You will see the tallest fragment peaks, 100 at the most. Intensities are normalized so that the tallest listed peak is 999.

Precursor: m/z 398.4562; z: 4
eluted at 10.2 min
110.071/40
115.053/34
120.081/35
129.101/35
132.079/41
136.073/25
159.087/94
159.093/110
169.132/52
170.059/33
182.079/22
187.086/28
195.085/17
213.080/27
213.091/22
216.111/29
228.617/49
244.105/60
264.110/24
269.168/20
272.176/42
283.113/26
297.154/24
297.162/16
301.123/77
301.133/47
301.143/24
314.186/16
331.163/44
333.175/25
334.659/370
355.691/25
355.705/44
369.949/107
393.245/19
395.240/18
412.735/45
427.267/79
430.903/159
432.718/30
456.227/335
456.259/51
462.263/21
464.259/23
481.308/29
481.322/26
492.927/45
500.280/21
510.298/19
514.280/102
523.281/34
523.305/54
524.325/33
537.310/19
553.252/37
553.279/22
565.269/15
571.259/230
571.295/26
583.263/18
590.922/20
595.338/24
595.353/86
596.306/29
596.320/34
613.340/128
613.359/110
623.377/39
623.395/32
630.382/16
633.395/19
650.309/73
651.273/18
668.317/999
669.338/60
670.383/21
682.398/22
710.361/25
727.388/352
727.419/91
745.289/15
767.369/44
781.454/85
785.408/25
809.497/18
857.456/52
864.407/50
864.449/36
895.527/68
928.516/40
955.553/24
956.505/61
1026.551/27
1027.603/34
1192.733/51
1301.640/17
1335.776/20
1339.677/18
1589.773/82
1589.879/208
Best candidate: GGWIKANPVPDGHSR
Posterior probability: 99%
Chemical formula: C70H107N23O20
Theoretical neutral mass: 1589.8063 Da
Precursor mass error: -6.6 ppm
Bonds covered: 8 of 14
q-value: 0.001
Protein match: Endothelin-converting enzyme 1 (ECE1, P42892)
Position in protein: 131-145
Protein's organism: Homo sapiens
Peak identities: imm. H = 110.071; b2 = 115.053; imm. W = 159.093; internal GH = 195.085; internal PD = 213.091; internal GW-CO = 216.111; y4²⁺ = 228.617; internal GW = 244.105; b3-H2O = 283.113; b3 = 301.133; internal KAN = 314.186; y6²⁺ = 334.659; b7-NH3²⁺ = 355.691; y13⁴⁺ = 369.949; b8²⁺ = 412.735; internal IKAN = 427.267; y12³⁺ = 430.903; y8²⁺ = 432.718; y4 = 456.227; b9²⁺ = 462.263; y13³⁺ = 492.927; y5-H2O = 553.252; y5 = 571.259; b6-H2O = 595.338; b6-NH3 = 596.320; b6 = 613.340; y6-H2O = 650.309; y6-NH3 = 651.273; y6 = 668.317; b7-NH3 = 710.361; b7 = 727.388; y7 = 767.369; y8 = 864.449

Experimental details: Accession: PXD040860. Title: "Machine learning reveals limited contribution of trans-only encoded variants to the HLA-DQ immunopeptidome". The analysed material came from Homo sapiens. Experimental condition: run type: fraction series; strain: IHW09060; material: HLA-homozygous B lymphoblastoid cells; medium: RPMI with 15% fetal bovine serum and sodium pyruvate; extract: HLA-DQ-bound peptides (SPVL3 antibody affinity eluate); fraction: RP-HPLC fraction 18. These are peptides measured without any protease digest. MS used: TripleTOF 5600.